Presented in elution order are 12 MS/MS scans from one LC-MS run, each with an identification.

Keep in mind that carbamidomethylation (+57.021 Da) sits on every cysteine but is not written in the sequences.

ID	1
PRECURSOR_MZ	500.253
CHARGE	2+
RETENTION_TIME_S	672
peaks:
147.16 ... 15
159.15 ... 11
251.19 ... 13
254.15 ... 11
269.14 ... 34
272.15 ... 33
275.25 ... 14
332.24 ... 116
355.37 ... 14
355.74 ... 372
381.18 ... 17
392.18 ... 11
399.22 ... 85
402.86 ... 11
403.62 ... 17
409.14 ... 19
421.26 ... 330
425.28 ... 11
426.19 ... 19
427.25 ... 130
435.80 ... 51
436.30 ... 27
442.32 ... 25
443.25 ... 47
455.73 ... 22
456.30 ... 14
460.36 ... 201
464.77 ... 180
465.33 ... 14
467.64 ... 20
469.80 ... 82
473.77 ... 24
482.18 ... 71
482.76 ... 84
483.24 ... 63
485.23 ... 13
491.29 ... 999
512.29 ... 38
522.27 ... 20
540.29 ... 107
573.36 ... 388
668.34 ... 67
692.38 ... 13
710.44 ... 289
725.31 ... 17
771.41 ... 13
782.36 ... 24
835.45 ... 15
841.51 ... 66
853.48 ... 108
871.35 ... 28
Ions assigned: 147.16 y1; 272.15 b3-H2O; 275.25 y3; 332.24 y4; 355.74 y7++; 399.22 a4; 421.26 y8++; 427.25 b4; 442.32 y5-H2O; 443.25 y5-NH3; 455.73 y9-H2O++; 460.36 y5; 464.77 y9++; 491.29 precursor-H2O++; 512.29 a5; 522.27 b5-H2O; 540.29 b5; 573.36 y6; 668.34 b6; 710.44 y7; 782.36 b8; 841.51 y8; 853.48 b9
What it could be:
* ASMHLQGGAK (99%)
Bonds covered: 9 of 9
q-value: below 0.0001

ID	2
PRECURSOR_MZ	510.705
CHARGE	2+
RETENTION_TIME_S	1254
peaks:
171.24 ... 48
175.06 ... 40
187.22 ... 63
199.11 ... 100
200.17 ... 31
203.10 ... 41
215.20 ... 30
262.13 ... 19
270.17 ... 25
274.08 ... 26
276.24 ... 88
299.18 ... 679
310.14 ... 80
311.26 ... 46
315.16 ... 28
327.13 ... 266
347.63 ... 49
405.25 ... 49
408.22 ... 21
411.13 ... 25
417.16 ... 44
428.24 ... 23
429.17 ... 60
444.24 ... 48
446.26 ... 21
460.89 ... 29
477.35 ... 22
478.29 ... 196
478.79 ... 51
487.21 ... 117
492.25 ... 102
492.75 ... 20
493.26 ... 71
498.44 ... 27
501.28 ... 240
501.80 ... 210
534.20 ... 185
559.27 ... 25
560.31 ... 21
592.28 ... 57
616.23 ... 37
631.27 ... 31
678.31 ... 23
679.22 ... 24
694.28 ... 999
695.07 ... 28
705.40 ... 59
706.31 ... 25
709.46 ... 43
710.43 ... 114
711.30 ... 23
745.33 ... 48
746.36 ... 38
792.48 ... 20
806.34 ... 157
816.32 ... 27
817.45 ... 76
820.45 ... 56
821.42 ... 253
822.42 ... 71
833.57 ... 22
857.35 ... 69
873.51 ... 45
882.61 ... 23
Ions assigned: 175.06 y1; 276.24 y2; 299.18 a2; 310.14 b2-NH3; 327.13 b2; 405.25 y3; 487.21 b3; 501.80 precursor-H2O++; 534.20 y4; 616.23 b4; 694.28 y5; 745.33 b5; 857.35 y6
What it could be:
* YYCEETR (99%)
Bonds covered: 6 of 6
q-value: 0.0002

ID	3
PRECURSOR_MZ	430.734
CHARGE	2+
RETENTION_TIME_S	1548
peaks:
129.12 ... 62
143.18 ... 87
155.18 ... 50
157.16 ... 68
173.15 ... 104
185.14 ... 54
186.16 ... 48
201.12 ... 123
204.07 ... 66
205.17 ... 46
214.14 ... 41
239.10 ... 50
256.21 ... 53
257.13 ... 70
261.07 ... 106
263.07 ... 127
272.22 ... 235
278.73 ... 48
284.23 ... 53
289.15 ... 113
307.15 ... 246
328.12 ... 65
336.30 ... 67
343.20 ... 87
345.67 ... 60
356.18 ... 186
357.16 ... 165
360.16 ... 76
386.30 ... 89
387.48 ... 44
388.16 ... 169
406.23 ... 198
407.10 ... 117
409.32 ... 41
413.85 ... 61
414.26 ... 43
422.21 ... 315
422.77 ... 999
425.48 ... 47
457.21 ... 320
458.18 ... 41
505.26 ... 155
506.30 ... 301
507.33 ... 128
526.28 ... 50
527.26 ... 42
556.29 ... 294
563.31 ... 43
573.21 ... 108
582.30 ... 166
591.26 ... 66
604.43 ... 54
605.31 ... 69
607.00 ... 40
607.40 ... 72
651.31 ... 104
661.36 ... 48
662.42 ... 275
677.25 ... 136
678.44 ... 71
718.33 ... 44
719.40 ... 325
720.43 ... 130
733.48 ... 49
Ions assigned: 129.12 y1-H2O; 143.18 b2; 204.07 y2; 239.10 b3-H2O; 257.13 b3; 356.18 b4; 406.23 y4; 422.21 precursor-H2O++; 505.26 y5; 526.28 b6; 604.43 y6; 718.33 y7
What it could be:
* AANVVAMGK (90%)
Bonds covered: 6 of 8
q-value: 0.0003

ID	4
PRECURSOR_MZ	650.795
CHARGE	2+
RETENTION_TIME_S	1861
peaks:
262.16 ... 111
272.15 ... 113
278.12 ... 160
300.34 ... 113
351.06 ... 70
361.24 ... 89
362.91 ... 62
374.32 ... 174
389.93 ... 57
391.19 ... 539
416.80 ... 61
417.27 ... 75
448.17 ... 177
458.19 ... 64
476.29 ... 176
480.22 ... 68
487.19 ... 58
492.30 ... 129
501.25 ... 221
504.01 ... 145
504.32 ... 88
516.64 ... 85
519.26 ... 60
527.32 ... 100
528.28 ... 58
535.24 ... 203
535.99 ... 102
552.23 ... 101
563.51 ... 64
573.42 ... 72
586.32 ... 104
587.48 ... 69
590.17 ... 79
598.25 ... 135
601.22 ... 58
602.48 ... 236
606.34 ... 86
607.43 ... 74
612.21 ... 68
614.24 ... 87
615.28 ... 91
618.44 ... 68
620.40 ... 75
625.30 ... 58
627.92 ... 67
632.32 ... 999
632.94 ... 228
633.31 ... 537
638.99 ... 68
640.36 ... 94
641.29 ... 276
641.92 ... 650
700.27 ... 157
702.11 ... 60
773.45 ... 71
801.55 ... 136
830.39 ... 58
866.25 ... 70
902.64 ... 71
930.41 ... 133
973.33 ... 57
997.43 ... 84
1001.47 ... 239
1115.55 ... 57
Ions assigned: 262.16 y2; 272.15 a2; 391.19 y3; 448.17 y4; 501.25 y9++; 601.22 b5; 641.92 precursor-H2O++; 700.27 y6; 930.41 y8; 1001.47 y9
What it could be:
* WLAETHDGESR (99%)
Bonds covered: 6 of 10
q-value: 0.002

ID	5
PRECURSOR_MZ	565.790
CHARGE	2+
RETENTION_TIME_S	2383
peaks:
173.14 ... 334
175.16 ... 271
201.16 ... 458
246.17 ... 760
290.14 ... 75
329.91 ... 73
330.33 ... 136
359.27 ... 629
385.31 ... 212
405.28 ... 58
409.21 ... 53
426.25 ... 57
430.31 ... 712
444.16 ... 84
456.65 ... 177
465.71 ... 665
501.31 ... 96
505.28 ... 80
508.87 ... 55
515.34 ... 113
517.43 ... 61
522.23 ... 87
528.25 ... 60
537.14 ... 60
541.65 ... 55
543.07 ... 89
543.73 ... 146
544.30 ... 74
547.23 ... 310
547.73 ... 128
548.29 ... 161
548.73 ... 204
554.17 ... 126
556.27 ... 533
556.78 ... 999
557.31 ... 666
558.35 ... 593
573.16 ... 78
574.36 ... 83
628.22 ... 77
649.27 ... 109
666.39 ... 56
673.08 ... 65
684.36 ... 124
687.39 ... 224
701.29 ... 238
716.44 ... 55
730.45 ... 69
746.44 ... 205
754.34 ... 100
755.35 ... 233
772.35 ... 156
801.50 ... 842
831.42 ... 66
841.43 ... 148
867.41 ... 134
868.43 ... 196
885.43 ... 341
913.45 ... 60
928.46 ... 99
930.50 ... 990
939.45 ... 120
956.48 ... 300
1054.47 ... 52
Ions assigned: 173.14 a2; 175.16 y1; 201.16 b2; 246.17 y2; 330.33 b3; 359.27 y3; 426.25 b4-H2O; 430.31 y4; 444.16 b4; 465.71 y8++; 522.23 y9++; 556.78 precursor-H2O++; 558.35 y5; 573.16 b5; 684.36 b6-NH3; 687.39 y6; 701.29 b6; 754.34 b7-H2O; 755.35 b7-NH3; 772.35 b7; 801.50 y7; 867.41 b8-H2O; 868.43 b8-NH3; 885.43 b8; 913.45 y8-NH3; 928.46 a9; 930.50 y8; 939.45 b9-NH3; 956.48 b9
What it could be:
* SLENEQALAR (99%)
Bonds covered: 9 of 9
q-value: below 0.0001

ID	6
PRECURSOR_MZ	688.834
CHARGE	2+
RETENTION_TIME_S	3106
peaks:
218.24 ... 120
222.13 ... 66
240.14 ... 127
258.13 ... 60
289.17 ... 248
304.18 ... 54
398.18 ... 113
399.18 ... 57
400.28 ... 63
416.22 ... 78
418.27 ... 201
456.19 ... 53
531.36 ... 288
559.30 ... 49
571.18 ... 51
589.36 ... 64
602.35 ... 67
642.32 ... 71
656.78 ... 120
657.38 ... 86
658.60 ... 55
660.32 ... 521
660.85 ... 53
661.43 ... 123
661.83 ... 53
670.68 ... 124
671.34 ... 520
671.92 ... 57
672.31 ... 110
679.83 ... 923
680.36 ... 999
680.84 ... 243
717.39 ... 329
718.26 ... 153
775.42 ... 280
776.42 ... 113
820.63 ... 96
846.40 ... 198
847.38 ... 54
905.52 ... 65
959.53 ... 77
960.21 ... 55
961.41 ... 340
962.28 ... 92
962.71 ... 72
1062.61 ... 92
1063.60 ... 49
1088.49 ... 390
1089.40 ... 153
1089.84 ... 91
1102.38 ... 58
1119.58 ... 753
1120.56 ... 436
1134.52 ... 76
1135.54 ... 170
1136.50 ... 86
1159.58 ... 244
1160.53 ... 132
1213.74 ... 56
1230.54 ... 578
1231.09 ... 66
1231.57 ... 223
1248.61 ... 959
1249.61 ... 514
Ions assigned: 218.24 y2; 240.14 b2-H2O; 258.13 b2; 289.17 y3; 398.18 b4-H2O; 400.28 y4-H2O; 416.22 b4; 418.27 y4; 531.36 y5; 602.35 b5; 642.32 y6-H2O; 660.32 y6; 679.83 precursor-H2O++; 717.39 b6; 718.26 b6 iso1; 775.42 y7; 776.42 y7 iso1; 846.40 b7; 847.38 b7 iso1; 959.53 b8; 961.41 y8; 962.28 y8 iso1; 1062.61 y9; 1063.60 y9 iso1; 1088.49 b9; 1089.40 b9 iso1; 1119.58 y10; 1120.56 y10 iso1; 1159.58 b10; 1160.53 b10 iso1; 1230.54 b11; 1248.61 y11; 1249.61 y11 iso1
What it could be:
* KEGTWDEIEAAK (99%)
Bonds covered: 11 of 11
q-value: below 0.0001

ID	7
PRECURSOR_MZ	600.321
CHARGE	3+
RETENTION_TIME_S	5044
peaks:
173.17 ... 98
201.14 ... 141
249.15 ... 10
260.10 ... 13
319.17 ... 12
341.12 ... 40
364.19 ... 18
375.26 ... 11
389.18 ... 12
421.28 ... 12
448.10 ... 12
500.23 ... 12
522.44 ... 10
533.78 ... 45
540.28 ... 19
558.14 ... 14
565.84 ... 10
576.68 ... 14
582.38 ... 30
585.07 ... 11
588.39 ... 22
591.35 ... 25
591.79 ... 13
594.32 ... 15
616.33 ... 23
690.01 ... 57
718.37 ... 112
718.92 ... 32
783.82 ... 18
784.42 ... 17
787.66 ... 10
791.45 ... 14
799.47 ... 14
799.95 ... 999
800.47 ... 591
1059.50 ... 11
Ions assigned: 173.17 a2; 201.14 b2; 533.78 y15+++; 616.33 y12++; 690.01 y13++; 718.37 y14++ or y7-H2O; 799.95 y15++
What it could be:
* TVYGFTAPLLTTSDGKK (90%)
Bonds covered: 3 of 16
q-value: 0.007

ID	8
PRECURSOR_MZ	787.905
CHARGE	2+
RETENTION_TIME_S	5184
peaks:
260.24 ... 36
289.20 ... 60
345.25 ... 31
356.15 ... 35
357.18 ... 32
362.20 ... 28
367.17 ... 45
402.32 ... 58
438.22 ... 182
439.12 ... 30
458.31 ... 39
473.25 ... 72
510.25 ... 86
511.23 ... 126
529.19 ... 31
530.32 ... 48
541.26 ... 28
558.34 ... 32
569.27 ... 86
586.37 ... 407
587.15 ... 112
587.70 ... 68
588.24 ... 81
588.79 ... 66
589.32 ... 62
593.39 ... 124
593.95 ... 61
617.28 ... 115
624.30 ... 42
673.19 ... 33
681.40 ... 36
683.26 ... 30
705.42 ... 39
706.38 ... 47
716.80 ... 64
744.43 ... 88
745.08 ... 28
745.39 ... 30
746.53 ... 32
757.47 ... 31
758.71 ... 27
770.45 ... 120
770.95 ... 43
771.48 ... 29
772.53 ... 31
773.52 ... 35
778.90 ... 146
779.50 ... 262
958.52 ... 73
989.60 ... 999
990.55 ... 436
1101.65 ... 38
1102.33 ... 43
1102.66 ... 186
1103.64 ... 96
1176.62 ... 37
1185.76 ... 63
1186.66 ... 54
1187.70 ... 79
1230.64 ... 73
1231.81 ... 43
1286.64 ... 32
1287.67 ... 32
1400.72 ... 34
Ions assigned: 289.20 y2; 345.25 b4; 402.32 y3; 438.22 y7-H2O++ or y7-NH3++; 473.25 b5; 530.32 y4; 558.34 a6; 569.27 b6-NH3; 586.37 b6; 617.28 y5; 681.40 y11++; 683.26 b7; 745.39 y6; 778.90 precursor-H2O++; 958.52 b9; 989.60 y8; 990.55 y8 iso1; 1102.66 y9; 1103.64 y9 iso1; 1230.64 y10; 1231.81 y10 iso1; 1286.64 b12; 1287.67 b12 iso1; 1400.72 b13
What it could be:
* AAAMQLPFQSQINR (99%)
Bonds covered: 11 of 13
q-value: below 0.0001

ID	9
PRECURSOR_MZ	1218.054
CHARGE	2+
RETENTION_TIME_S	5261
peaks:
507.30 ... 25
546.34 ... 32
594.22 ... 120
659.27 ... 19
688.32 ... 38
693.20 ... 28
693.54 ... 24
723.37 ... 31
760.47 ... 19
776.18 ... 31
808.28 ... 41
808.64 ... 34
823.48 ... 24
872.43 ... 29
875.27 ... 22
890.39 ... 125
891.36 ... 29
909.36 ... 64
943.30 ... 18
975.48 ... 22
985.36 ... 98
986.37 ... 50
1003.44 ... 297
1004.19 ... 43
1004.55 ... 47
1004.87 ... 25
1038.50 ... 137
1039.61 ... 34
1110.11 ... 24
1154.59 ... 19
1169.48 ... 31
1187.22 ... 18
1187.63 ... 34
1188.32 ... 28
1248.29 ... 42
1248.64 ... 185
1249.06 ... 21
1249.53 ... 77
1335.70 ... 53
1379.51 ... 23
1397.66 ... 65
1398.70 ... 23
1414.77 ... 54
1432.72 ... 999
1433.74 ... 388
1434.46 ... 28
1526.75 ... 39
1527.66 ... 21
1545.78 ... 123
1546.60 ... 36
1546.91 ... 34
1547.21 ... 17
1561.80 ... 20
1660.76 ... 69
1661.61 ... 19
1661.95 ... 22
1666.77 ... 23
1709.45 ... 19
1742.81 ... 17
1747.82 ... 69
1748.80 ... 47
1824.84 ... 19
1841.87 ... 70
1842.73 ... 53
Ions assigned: 507.30 y5; 594.22 y6; 688.32 b6; 693.20 y7; 808.28 y8; 872.43 b8-H2O; 890.39 b8; 909.36 y9; 975.48 a9; 985.36 b9-H2O; 1003.44 b9; 1038.50 y10; 1039.61 y10 iso1; 1169.48 b11-H2O; 1187.63 b11; 1248.64 y12; 1335.70 y13; 1397.66 b13; 1398.70 b13 iso1; 1414.77 y14-H2O; 1432.72 y14; 1433.74 y14 iso1; 1526.75 b14; 1527.66 b14 iso1; 1545.78 y15; 1546.60 y15 iso1; 1660.76 y16; 1661.61 y16 iso1; 1742.81 b16; 1747.82 y17; 1748.80 y17 iso1; 1824.84 b17-NH3; 1841.87 b17; 1842.73 b17 iso1
What it could be:
* VVQDDMSDLPSPIETDVSSDASK (99%)
Bonds covered: 12 of 22
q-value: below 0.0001

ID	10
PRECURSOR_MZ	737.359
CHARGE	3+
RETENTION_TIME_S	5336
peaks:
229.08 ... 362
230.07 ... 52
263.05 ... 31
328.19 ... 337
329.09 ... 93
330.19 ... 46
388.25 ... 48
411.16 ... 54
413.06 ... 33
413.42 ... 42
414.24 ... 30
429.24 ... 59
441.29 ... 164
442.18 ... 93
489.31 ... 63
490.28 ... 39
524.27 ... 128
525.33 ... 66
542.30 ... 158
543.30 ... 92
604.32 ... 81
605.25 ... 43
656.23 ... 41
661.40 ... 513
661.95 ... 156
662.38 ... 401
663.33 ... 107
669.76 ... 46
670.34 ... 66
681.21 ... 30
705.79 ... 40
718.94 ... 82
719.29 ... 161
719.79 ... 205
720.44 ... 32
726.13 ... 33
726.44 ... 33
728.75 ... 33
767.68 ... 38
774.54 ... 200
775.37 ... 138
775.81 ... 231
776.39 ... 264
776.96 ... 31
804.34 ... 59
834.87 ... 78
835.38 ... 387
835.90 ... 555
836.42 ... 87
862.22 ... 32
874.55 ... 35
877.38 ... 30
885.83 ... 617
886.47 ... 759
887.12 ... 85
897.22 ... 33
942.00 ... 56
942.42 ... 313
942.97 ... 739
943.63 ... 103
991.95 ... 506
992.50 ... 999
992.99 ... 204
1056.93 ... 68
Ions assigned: 229.08 b2; 328.19 b3; 441.29 b4; 489.31 y4; 524.27 b5-H2O; 542.30 b5; 604.32 y5; 605.25 y5 iso1; 661.40 y6; 719.29 b13++; 774.54 y7; 775.81 b14++; 835.38 y15++; 885.83 y16++; 942.42 y17++; 991.95 y18++
What it could be:
* VEVITPEEHMGDVIGDINSR (99%)
Bonds covered: 8 of 19
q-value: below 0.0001

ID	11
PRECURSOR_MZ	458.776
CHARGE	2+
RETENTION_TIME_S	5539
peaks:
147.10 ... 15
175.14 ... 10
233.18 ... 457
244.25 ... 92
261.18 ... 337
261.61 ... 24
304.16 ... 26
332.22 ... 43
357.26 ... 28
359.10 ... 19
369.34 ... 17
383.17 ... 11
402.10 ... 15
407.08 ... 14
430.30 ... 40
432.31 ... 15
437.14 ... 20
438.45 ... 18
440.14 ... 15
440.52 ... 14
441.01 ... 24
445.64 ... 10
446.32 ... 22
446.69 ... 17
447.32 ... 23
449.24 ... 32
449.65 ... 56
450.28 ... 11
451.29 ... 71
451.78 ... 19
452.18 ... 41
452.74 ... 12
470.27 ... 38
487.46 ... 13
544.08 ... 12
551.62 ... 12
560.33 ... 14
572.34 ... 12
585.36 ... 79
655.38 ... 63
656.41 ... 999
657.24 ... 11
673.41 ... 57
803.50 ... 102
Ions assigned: 233.18 a2; 244.25 y2; 261.18 b2; 304.16 a3; 332.22 b3; 357.26 y3; 447.32 b4; 470.27 y4; 585.36 y5; 655.38 b6-H2O; 656.41 y6; 657.24 y6 iso1; 673.41 b6; 803.50 y7
What it could be:
* LFADLLPK (99%)
Bonds covered: 6 of 7
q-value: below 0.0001

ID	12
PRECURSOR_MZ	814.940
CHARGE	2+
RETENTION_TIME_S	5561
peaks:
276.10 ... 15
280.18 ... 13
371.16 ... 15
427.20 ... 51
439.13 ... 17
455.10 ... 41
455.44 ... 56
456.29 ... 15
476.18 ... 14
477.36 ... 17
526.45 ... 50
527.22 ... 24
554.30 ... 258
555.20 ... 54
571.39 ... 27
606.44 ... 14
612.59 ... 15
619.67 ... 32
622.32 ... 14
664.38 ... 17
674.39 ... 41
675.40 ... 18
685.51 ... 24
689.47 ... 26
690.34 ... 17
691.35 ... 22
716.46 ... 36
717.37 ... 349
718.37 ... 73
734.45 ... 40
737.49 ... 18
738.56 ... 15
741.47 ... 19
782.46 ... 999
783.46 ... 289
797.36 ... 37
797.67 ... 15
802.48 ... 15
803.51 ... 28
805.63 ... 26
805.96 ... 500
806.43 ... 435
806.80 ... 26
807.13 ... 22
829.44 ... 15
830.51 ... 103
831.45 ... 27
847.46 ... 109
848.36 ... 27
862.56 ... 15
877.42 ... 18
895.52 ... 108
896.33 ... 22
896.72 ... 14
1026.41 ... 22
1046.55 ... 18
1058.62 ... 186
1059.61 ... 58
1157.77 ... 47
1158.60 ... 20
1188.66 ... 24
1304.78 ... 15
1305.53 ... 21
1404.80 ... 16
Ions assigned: 554.30 b5-NH3; 555.20 b5-NH3 iso1; 571.39 b5; 685.51 y6; 716.46 b6-H2O; 717.37 b6-NH3; 718.37 b6-NH3 iso1; 734.45 b6; 782.46 y7; 783.46 y7 iso1; 805.96 precursor-H2O++; 830.51 b7-NH3; 831.45 b7-NH3 iso1; 847.46 b7; 848.36 b7 iso1; 895.52 y8; 896.33 y8 iso1; 1058.62 y9; 1059.61 y9 iso1; 1157.77 y10; 1158.60 y10 iso1
What it could be:
* QPVFVYIPPNGELR (90%)
Bonds covered: 5 of 13
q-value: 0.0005

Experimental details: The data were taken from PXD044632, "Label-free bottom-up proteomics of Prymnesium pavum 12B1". The sample was sourced from Prymnesium parvum. Conditions of this sample: strain: 12B1; material: lyophilized cell pellet; extract: tryptic peptides (urea/SDS lysate). Digestion enzyme: trypsin. Mass spectrometer Orbitrap Fusion, fragmentation CID. Fragment m/z values are accurate only to about 0.5.